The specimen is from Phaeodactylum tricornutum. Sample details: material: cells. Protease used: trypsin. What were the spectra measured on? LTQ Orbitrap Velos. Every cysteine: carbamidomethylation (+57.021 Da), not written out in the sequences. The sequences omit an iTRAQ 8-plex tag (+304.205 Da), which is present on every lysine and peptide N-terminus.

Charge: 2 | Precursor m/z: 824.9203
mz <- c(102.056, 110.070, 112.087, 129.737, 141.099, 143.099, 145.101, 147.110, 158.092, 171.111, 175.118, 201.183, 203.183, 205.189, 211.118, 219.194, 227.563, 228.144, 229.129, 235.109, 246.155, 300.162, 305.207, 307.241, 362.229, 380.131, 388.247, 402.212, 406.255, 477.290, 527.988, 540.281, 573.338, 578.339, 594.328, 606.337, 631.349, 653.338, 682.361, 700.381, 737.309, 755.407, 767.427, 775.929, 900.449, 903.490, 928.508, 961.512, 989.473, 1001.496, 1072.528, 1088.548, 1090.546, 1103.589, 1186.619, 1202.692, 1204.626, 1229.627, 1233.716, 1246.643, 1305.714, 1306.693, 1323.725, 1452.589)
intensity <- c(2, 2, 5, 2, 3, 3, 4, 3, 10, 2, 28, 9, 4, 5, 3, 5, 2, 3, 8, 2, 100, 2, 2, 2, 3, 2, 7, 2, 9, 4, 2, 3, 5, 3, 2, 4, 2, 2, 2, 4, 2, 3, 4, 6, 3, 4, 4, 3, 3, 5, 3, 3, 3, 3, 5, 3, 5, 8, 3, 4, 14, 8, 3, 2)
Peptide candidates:
1. TAES(ph)FRLVDAR (very strong)
Modified residues: phosphorylation on S4 | Calculated monoisotopic mass: 1647.8288 Da | Explained intensity: 54% | Bonds covered: 6 of 10 | From protein: Rhodanese domain-containing protein (PHATRDRAFT_39186, B7G819) | Protein positions: 114-124 | Taxon: Phaeodactylum tricornutum | Observed mass: 1647.826 Da | Order not shown by the fragments: S4-R6, L7-D9
Assigned peaks: y1 (175.118), y2 (246.155), y5 (573.338), b1 (406.255), b2 (477.290), b3 (606.337), y1-17 (158.092), y2-18 (228.144), y2-17 (229.129), b9-98 (1305.714), a3 (578.339), prec-98^2 (775.929), immonium E (102.056), immonium R-17 (112.087)